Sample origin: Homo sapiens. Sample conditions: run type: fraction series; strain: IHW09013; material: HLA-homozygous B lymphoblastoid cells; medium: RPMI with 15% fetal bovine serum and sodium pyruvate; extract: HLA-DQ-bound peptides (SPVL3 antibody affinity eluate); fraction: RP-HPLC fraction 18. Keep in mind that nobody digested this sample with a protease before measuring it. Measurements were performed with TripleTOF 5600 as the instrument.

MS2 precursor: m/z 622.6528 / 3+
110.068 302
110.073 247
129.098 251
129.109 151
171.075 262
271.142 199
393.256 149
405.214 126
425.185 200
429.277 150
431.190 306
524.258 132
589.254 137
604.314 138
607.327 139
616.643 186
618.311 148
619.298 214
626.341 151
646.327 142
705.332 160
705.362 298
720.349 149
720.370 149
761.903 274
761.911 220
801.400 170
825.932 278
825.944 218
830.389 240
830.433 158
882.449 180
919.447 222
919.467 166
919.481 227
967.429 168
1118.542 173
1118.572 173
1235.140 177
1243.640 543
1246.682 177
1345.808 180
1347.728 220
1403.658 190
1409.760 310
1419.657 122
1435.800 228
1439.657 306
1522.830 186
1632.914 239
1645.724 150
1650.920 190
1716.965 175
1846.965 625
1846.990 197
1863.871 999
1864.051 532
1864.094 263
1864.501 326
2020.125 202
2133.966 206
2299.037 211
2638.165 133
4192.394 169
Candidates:
1) NTQIYKAQAQTDRESL: high
PTMs: none
Theoretical neutral mass: 1864.9279 Da
Precursor error: +4.6 ppm
Bond coverage: 9 of 15
Species: Homo sapiens
Measured neutral mass: 1864.937 Da
Peak identities: 705.362 = y12++, 825.932 = y14++, 761.903 = y13++, 830.389 = y7-H2O, 919.447 = y8, 619.298 = y5, 616.643 = p-H2O+++, 1522.830 = y13, 1246.682 = y11, 1118.542 = y10, 801.400 = b7-H2O, 720.349 = y6, 524.258 = y9++